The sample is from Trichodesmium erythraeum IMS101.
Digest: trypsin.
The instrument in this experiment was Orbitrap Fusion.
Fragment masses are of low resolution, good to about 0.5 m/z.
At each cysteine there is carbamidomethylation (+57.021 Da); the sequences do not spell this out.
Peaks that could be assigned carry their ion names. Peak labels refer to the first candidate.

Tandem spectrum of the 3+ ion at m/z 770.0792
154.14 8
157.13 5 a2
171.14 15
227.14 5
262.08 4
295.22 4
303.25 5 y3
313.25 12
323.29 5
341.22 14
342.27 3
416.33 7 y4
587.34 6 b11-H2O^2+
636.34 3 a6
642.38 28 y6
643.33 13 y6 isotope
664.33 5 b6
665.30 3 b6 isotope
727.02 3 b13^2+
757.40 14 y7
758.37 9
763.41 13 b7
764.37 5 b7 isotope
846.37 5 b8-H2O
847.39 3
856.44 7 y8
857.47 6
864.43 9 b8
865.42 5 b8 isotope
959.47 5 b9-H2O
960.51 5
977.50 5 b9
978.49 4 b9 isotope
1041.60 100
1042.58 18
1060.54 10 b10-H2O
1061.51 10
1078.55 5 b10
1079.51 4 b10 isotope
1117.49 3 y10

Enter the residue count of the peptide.
Residue count: 21.

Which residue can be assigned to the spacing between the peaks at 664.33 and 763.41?
Here the gap is 99.08, a match for valine (V) with its residue mass of 99.07.

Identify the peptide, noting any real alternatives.
* ALNIDHVTITINM[Oxidation]VDPEIGVK [very strong]

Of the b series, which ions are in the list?
b6, b7, b8, b9, b10 and b13.

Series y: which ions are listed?
y3, y4, y6, y7, y8 and y10.

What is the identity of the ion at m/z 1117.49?
Assignment for m/z 1117.49: y10, i.e. the last 10 residues (NMVDPEIGVK), charge 1+.

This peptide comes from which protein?
FeMo cofactor biosynthesis protein NifB (Tery_4133, Q10X83), residues 172 to 192.